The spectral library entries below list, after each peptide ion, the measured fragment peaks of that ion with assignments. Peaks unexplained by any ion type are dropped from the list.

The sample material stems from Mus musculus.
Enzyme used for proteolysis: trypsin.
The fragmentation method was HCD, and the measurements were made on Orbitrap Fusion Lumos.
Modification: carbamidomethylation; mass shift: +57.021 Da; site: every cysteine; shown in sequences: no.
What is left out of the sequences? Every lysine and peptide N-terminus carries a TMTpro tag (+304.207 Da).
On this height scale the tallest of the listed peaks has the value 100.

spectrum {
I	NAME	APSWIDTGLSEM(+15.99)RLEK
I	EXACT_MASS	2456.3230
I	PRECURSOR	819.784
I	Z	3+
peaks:
159.09/4 "imm(W)",305.22/13 "cleaved tag",
348.26/15 "a1",371.17/3 "int. PSW",
376.25/55 "b1",451.32/19 "y1",
560.34/5 "b3",580.37/3 "y2",
599.28/3 "int. PSWID",693.45/6 "y3",
710.41/20 "y10-CH4SO 2+",718.42/5 "a4",
742.41/8 "y10 2+",746.42/10 "b4",
798.45/100 "parent-CH4SO 3+",859.50/4 "b5",
974.53/11 "b6",1009.55/45 "y15-CH4SO 2+",
1041.55/12 "y15 2+",1132.60/6 "b8",
1534.84/4 "y11-CH4SO",1860.96/4 "b14-NH3",
1861.95/6 "b14-NH3 M+1"
}
Confidence: 99%

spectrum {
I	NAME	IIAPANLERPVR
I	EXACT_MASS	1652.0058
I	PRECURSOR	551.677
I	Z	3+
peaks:
169.10/11 "int. AP",175.12/77 "y1",
264.17/24 "y4 2+",283.14/13 "int. PAN",
305.21/35 "cleaved tag",371.24/33 "y3",
390.30/16 "a1",418.30/60 "b1",
477.78/17 "y8 2+",510.32/17 "y4-NH3",
517.79/20 "y9-NH3 2+",526.30/36 "y9 2+",
527.34/18 "y4",531.38/53 "b2",
546.00/13 "parent-NH3 3+",561.82/24 "y10 2+",
602.42/100 "b3",618.36/36 "y11 2+",
639.36/22 "y5-NH3",641.90/9 "b9 2+",
739.95/32 "b11 2+",752.44/15 "y6-NH3",
866.49/29 "y7-NH3",937.52/19 "y8-NH3",
1034.57/59 "y9-NH3",1051.60/49 "y9",
1105.62/24 "y10-NH3",1122.64/23 "y10",
1218.70/28 "y11-NH3",1235.73/19 "y11"
}
Confidence: 99%

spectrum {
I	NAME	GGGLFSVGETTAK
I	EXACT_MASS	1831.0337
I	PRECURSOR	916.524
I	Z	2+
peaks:
305.21/49 "cleaved tag",362.23/25 "b1",
419.26/18 "b2",451.32/92 "y1",
476.28/57 "b3",522.36/50 "y2",
561.37/40 "a4",589.36/100 "b4",
623.41/41 "y3",708.44/29 "a5",
724.46/42 "y4",736.43/82 "b5",
795.47/22 "a6",805.45/24 "b6-H2O",
823.46/86 "b6",853.49/18 "y5",
904.52/39 "b7-H2O",910.52/87 "y6",
922.53/57 "b7",979.55/24 "b8",
1009.59/36 "y7",1096.62/38 "y8",
1108.60/50 "b9",1209.63/19 "b10",
1243.68/27 "y9",1292.67/18 "b11-H2O"
}
Confidence: 99%